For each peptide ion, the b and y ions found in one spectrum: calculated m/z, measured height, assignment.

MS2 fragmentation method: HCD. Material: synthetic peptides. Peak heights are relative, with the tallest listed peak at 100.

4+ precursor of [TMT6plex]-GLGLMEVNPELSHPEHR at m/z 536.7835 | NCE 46
	175.119 , 42 (y1)
	269.640 , 4 (y4++)
	287.192 , 17 (b1)
	312.178 , 41 (y2)
	338.170 , 6 (y5++)
	381.686 , 2 (y6++)
	400.276 , 25 (b2)
	438.228 , 2 (y7++)
	441.220 , 6 (y3)
	457.297 , 100 (b3)
	502.749 , 2 (y8++)
	538.273 , 64 (y4)
	551.275 , 5 (y9++)
	570.381 , 95 (b4)
	675.332 , 14 (y5)
	701.422 , 32 (b5)
	762.364 , 25 (y6)
	830.464 , 26 (b6)
	875.448 , 17 (y7)
	1004.491 , 6 (y8)
	1101.544 , 5 (y9)

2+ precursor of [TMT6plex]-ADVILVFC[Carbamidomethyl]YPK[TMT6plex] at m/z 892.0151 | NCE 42
	301.207 , 11 (b1)
	376.276 , 18 (y1)
	416.234 , 100 (b2)
	473.328 , 80 (y2)
	515.303 , 61 (b3)
	628.387 , 56 (b4)
	636.392 , 10 (y3)
	741.471 , 51 (b5)
	796.422 , 8 (y4)
	840.539 , 21 (b6)
	943.491 , 9 (y5)
	987.608 , 6 (b7)
	1042.559 , 4 (y6)
	1147.638 , 2 (b8)
	1155.643 , 3 (y7)

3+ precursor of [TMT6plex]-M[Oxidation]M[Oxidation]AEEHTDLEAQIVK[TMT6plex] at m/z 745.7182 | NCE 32
	376.276 , 58 (y1)
	377.206 , 2 (b1)
	475.344 , 100 (y2)
	495.715 , 20 (b6++)
	546.239 , 14 (b7++)
	588.428 , 62 (y3)
	603.752 , 78 (b8++)
	660.294 , 35 (b9++)
	691.896 , 4 (y10++)
	716.487 , 51 (y4)
	724.815 , 45 (b10++)
	756.417 , 3 (y11++)
	760.334 , 40 (b11++)
	787.524 , 66 (y5)
	824.363 , 28 (b12++)
	853.363 , 17 (b5)
	880.905 , 8 (b13++)
	916.567 , 38 (y6)
	929.975 , 1 (y14++)
	930.439 , 3 (b14++)
	990.422 , 4 (b6)
	1029.651 , 16 (y7)
	1144.677 , 17 (y8)
	1206.497 , 1 (b8)
	1245.725 , 9 (y9)
	1519.661 , 1 (b11)

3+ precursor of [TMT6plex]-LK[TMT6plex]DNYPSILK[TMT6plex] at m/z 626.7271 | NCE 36
	343.254 , 6 (b1)
	350.760 , 4 (b2++)
	376.276 , 38 (y1)
	393.768 , 8 (y5++)
	408.273 , 100 (b3++)
	465.295 , 69 (b4++)
	475.300 , 1 (y6++)
	489.360 , 42 (y2)
	532.321 , 8 (y7++)
	546.826 , 57 (b5++)
	595.353 , 11 (b6++)
	602.444 , 17 (y3)
	638.869 , 31 (b7++)
	689.476 , 30 (y4)
	695.411 , 12 (b8++)
	700.512 , 2 (b2)
	751.953 , 9 (b9++)
	768.464 , 9 (y9++)
	786.529 , 90 (y5)
	815.539 , 8 (b3)
	929.582 , 14 (b4)
	949.592 , 9 (y6)
	1063.635 , 19 (y7)
	1092.645 , 12 (b5)
	1178.662 , 3 (y8)
	1276.730 , 2 (b7)
	1389.814 , 3 (b8)
	1502.898 , 1 (b9)

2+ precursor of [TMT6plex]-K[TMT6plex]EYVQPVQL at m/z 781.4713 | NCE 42
	132.102 , 7 (y1)
	260.160 , 11 (y2)
	456.282 , 3 (y4)
	489.805 , 53 (b4++)
	553.834 , 100 (b5++)
	587.428 , 16 (b1)
	602.361 , 6 (b6++)
	651.895 , 2 (b7++)
	716.471 , 25 (b2)
	879.534 , 25 (b3)
	978.602 , 17 (b4)
	1106.661 , 15 (b5)

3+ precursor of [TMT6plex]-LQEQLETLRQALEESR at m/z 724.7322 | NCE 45
	175.119 , 53 (y1)
	262.151 , 100 (y2)
	343.254 , 39 (b1)
	391.194 , 22 (y3)
	471.313 , 41 (b2)
	494.762 , 1 (y8++)
	520.236 , 9 (y4)
	551.304 , 3 (y9++)
	600.355 , 40 (b3)
	601.828 , 7 (y10++)
	633.320 , 11 (y5)
	670.890 , 7 (b9++)
	704.357 , 16 (y6)
	722.891 , 2 (y12++)
	728.414 , 48 (b4)
	734.920 , 5 (b10++)
	770.438 , 7 (b11++)
	786.921 , 3 (y13++)
	826.980 , 3 (b12++)
	832.416 , 17 (y7)
	841.498 , 16 (b5)
	851.442 , 2 (y14++)
	891.502 , 4 (b13++)
	915.471 , 3 (y15++)
	956.023 , 1 (b14++)
	970.541 , 15 (b6)
	999.539 , 3 (b15++)
	1071.588 , 6 (b7)
	1184.672 , 2 (b8)
	1468.832 , 1 (b10)

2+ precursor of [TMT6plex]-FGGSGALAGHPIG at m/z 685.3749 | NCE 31
	189.123 , 6 (y2)
	286.176 , 100 (y3)
	377.239 , 5 (b1)
	423.235 , 7 (y4)
	434.260 , 2 (b2)
	480.257 , 6 (y5)
	491.282 , 1 (b3)
	542.790 , 93 (b10++)
	551.294 , 4 (y6)
	578.314 , 3 (b4)
	591.317 , 19 (b11++)
	635.335 , 3 (b5)
	647.859 , 26 (b12++)
	664.378 , 2 (y7)
	706.372 , 25 (b6)
	792.436 , 1 (y9)
	819.456 , 22 (b7)
	890.493 , 30 (b8)
	947.515 , 86 (b9)
	993.511 , 2 (y12)
	1084.574 , 41 (b10)

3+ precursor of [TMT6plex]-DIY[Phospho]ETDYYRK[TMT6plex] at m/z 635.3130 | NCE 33
	266.692 , 2 (y2++)
	345.197 , 11 (b1)
	348.224 , 5 (y3++)
	376.276 , 12 (y1)
	429.755 , 100 (y4++)
	458.281 , 6 (b2)
	487.269 , 7 (y5++)
	537.793 , 17 (y6++)
	701.311 , 4 (b3)
	723.829 , 2 (y8++)
	764.832 , 4 (b9++)
	780.371 , 12 (y9++)
	830.353 , 9 (b4)
	931.401 , 2 (b5)
	1046.428 , 21 (b6)
	1209.491 , 2 (b7)

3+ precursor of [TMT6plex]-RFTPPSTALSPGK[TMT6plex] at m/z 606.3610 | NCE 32
	265.679 , 62 (y3++)
	309.195 , 15 (y4++)
	317.697 , 2 (b3++)
	366.224 , 1 (b4++)
	376.276 , 11 (y1)
	386.271 , 1 (b1)
	414.750 , 5 (b5++)
	433.297 , 24 (y2)
	458.266 , 6 (b6++)
	495.295 , 4 (y8++)
	508.790 , 28 (b7++)
	530.350 , 100 (y3)
	543.821 , 3 (y9++)
	544.309 , 79 (b8++)
	592.348 , 8 (y10++)
	600.851 , 51 (b9++)
	617.382 , 54 (y4)
	634.387 , 4 (b3)
	644.367 , 43 (b10++)
	730.466 , 10 (y5)
	801.503 , 3 (y6)
	902.551 , 1 (y7)
	915.525 , 2 (b6)
	989.583 , 1 (y8)
	1016.573 , 3 (b7)
	1087.610 , 10 (b8)
	1200.694 , 3 (b9)
	1287.726 , 4 (b10)

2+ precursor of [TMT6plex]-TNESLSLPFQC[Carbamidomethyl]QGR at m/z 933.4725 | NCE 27
	175.119 , 13 (y1)
	232.140 , 7 (y2)
	331.218 , 27 (b1)
	360.199 , 4 (y3)
	445.261 , 13 (b2)
	520.230 , 10 (y4)
	574.303 , 39 (b3)
	648.288 , 6 (y5)
	661.335 , 21 (b4)
	774.419 , 29 (b5)
	795.357 , 4 (y6)
	861.452 , 38 (b6)
	892.409 , 100 (y7)
	974.536 , 81 (b7)
	1005.493 , 18 (y8)
	1092.526 , 24 (y9)
	1218.657 , 4 (b9)
	1292.642 , 21 (y11)
	1346.715 , 4 (b10)
	1421.684 , 4 (y12)
	1535.727 , 7 (y13)

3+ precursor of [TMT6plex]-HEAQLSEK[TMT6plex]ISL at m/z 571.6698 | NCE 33
	110.071 , 27 (H immonium)
	132.102 , 4 (y1)
	219.134 , 13 (y2)
	248.639 , 6 (b2++)
	284.158 , 12 (b3++)
	332.218 , 2 (y3)
	348.187 , 100 (b4++)
	367.229 , 6 (b1)
	404.729 , 25 (b5++)
	448.245 , 11 (b6++)
	496.272 , 11 (b2)
	512.767 , 4 (b7++)
	567.309 , 33 (b3)
	689.476 , 12 (y4)
	691.396 , 34 (b8++)
	695.367 , 39 (b4)
	747.938 , 7 (b9++)
	791.454 , 2 (b10++)
	808.451 , 5 (b5)
	818.518 , 10 (y5)
	895.484 , 1 (b6)
	905.551 , 23 (y6)
	1018.635 , 7 (y7)

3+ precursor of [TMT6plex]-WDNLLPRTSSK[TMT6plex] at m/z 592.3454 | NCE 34
	376.276 , 8 (y1)
	416.250 , 8 (b1)
	452.774 , 18 (y6++)
	463.308 , 6 (y2)
	509.316 , 8 (y7++)
	531.276 , 48 (b2)
	550.340 , 12 (y3)
	562.824 , 18 (b7++)
	565.858 , 6 (y8++)
	613.348 , 3 (b8++)
	622.880 , 100 (y9++)
	645.319 , 23 (b3)
	651.387 , 19 (y4)
	680.393 , 18 (y10++)
	700.380 , 2 (b10++)
	758.403 , 27 (b4)
	871.488 , 15 (b5)
	904.541 , 2 (y6)